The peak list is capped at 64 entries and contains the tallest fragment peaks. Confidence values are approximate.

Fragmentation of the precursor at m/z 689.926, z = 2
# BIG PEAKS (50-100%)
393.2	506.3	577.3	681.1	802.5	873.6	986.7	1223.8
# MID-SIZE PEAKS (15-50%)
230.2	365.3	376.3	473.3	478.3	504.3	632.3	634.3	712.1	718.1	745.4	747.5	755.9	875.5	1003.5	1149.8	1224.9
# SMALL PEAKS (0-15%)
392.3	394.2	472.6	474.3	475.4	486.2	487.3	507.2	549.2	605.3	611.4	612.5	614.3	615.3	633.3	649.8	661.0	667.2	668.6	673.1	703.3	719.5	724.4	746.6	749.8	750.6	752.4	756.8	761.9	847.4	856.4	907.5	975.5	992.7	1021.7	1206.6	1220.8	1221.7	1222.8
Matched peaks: 873.6 y6, 802.5 y5, 506.3 b2, 986.7 y7, 393.2 b1, 681.1 precursor-H2O^2, 577.3 b3, 747.5 b5, 632.3 y3, 634.3 b4, 504.3 y2, 875.5 b6, 376.3 y1, 1003.5 b7, 365.3 a1, 478.3 a2, 745.4 y4, 719.5 a5, 615.3 y3-NH3, 633.3 y3 13C, 487.3 y2-NH3, 614.3 y3-H2O, 549.2 a3, 486.2 y2-H2O, 394.2 b1 13C, 507.2 b2 13C, 746.6 y4 13C, 975.5 a7, 847.4 a6
Leading candidate: [TMT6plex]-YIAGIQQK[TMT6plex] [0.99]
Elemental formula: C58[13C]8H109N13[15N]2O16; Calculated mass: 1377.8386 Da; Bond coverage: 7 of 7; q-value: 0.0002; Organism: Paratrimastix pyriformis; Observed mass: 1377.837 Da

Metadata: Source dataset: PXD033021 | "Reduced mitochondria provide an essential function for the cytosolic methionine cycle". The origin of the sample is Paratrimastix pyriformis. Recorded for this sample: material: cells; tmt channels: differential centrifugation subcellular fractions (LOPIT). The protease here was trypsin. Measured on Orbitrap Fusion (CID). Expect fragment mass errors of up to 0.5 m/z.